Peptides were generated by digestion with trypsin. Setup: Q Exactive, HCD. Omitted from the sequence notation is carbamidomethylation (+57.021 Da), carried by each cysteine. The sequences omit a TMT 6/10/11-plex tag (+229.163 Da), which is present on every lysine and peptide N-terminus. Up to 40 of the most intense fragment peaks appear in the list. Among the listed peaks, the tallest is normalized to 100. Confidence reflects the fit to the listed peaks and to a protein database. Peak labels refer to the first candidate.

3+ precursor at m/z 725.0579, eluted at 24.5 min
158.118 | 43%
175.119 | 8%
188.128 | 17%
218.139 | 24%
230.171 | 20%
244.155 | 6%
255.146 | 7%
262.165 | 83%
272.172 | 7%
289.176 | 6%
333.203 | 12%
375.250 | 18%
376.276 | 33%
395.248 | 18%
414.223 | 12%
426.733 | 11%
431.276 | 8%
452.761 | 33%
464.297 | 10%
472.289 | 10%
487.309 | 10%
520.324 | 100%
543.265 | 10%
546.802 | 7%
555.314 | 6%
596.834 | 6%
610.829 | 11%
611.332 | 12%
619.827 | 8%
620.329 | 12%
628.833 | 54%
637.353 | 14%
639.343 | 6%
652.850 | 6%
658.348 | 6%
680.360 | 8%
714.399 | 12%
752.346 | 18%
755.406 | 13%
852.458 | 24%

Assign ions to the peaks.
ion	m/z
y1 +R	175.119
y2 +P	272.172
y4 +TV	472.289
y6 +GE	658.348
y7 +P	755.406
y8 +P	852.458
y8 2+	426.733
b3 2+ +KSN(+0.98)	395.248
b4 2+ +D	452.761
b6 2+ +TS	546.802
b7 2+ +Q	610.829
y2-NH3	255.146
tag ion	230.171
b7 2+ 13C	611.332

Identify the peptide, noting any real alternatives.
KSN(+0.98)DTSQTPPGETVPR, high

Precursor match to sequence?
m/z calculated: 725.0549. Resulting error: +4.2 ppm.

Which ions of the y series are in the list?
y1, y2, y4, y6, y7 and y8.

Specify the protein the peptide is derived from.
Calpastatin (Cast, P51125), residues 472 to 487.

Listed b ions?
b3, b4, b6 and b7.